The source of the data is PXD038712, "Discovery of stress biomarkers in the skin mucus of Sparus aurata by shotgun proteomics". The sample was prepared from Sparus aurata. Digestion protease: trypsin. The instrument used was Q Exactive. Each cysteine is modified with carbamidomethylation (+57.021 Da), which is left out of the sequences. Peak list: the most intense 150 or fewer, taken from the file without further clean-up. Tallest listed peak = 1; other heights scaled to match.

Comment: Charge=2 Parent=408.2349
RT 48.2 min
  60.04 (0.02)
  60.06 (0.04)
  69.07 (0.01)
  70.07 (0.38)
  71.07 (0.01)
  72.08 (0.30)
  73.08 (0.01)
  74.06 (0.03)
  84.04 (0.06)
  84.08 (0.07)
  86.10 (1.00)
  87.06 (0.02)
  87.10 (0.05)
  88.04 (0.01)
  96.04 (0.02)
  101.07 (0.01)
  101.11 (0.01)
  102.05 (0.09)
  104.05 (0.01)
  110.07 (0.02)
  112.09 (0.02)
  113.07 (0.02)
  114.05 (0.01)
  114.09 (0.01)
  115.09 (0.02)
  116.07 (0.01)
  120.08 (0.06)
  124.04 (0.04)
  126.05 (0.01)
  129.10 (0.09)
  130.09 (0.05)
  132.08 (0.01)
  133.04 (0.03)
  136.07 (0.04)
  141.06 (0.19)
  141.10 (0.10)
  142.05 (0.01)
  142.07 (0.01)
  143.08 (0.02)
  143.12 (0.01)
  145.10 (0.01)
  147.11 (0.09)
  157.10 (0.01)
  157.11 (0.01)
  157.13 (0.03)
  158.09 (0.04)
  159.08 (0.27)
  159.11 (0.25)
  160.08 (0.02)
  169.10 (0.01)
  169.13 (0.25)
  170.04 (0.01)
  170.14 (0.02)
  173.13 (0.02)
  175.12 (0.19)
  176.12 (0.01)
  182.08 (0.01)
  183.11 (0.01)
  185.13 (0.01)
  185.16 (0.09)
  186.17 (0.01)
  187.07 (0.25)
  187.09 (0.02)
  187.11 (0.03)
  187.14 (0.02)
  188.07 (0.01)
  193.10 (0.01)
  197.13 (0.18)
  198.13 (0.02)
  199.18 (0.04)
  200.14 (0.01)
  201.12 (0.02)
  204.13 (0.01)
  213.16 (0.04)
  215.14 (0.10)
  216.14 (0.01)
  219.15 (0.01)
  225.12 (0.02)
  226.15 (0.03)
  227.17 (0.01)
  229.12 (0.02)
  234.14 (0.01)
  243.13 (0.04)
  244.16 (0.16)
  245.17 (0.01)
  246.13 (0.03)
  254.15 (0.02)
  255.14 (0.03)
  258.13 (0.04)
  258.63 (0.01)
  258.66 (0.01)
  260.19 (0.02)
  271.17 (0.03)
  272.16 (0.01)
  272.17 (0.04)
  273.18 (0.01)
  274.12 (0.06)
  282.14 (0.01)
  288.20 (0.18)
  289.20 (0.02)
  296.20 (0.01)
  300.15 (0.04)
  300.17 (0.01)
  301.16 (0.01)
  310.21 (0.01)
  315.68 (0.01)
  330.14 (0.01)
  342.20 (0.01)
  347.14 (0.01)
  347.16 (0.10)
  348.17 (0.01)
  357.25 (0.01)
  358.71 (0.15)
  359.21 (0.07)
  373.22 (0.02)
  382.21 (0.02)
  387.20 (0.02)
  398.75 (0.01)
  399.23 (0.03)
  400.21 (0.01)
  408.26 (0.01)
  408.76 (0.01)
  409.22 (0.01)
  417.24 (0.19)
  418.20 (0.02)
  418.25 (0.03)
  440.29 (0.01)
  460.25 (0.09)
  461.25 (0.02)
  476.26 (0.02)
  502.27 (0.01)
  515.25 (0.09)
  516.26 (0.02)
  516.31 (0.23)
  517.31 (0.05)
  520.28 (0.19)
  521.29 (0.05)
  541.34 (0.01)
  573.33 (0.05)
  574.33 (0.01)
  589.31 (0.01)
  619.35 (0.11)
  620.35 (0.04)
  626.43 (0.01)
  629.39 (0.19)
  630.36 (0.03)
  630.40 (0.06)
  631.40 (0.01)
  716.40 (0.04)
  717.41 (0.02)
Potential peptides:
#1 GELVELR - very strong
Modifications: none
Elemental formula: C35H62N10O12
Monoisotopic mass: 814.4549 Da
Precursor mass error: +0.5 ppm
Residues whose order the peaks leave open: G1-E2
Fragment annotation: 175.12 -> y1, 288.20 -> y2, 417.24 -> y3, 516.31 -> y4, 258.66 -> y4^2, 629.39 -> y5, 187.07 -> b2, 300.15 -> b3, 157.11 -> y1-H2O, 158.09 -> y1-NH3, 271.17 -> y2-NH3, 399.23 -> y3-H2O, 400.21 -> y3-NH3, 282.14 -> b3-H2O, 159.08 -> a2, 272.16 -> a3, 185.16 -> int(LV-CO), 201.12 -> int(VE-CO), 213.16 -> int(LV), 215.14 -> int(EL-CO), 225.12 -> int(EL-H2O), 229.12 -> int(VE), 243.13 -> int(EL), 342.20 -> int(ELV), 72.08 -> immonium V, 84.04 -> immonium E-H2O, 86.10 -> immonium L/I, 102.05 -> immonium E, 112.09 -> immonium R-NH3, 73.08 -> immonium V M+1, 87.10 -> immonium L/I M+1, 160.08 -> a2 M+1, 176.12 -> y1 M+1, 186.17 -> int(LV-CO) M+1, 216.14 -> int(EL-CO) M+1, 289.20 -> y2 M+1, 301.16 -> b3 M+1, 418.25 -> y3 M+1, 517.31 -> y4 M+1, 630.40 -> y5 M+1, 631.40 -> y5 M+2
Looks chimeric with: VPVFTPR/2 at m/z 408.24, with 197.13 -> b2, 296.20 -> b3, 373.22 -> y3, 520.28 -> y4, 619.35 -> y5, 716.40 -> y6